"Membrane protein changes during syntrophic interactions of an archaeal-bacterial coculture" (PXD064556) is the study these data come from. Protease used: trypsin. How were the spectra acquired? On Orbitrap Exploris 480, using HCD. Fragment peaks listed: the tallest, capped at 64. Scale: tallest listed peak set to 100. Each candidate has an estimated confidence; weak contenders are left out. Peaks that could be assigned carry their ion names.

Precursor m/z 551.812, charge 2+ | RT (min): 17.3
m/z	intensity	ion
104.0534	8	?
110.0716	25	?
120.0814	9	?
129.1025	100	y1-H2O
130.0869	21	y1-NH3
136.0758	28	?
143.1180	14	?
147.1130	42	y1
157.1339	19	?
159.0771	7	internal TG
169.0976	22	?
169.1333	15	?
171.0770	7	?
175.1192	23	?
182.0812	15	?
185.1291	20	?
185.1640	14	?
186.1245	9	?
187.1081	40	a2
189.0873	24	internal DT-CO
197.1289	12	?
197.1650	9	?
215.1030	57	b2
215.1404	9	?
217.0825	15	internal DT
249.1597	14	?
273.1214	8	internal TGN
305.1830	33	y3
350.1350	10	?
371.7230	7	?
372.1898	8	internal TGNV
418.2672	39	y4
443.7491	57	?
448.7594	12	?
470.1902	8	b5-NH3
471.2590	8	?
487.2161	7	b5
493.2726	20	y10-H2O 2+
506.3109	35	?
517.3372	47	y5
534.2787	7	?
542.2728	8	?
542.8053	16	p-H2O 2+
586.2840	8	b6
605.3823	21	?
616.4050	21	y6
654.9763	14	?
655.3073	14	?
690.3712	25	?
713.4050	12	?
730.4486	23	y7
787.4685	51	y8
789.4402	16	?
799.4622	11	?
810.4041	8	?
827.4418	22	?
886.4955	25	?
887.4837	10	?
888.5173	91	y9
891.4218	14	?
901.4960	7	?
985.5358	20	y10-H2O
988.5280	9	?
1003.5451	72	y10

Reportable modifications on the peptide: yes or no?
No, there is none to report.

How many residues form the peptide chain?
11 residues.

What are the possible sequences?
VDTGNVVLGTK - firm, 99%

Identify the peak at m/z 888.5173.
m/z 888.5173 = y9; the last 9 residues (TGNVVLGTK), charge 1+.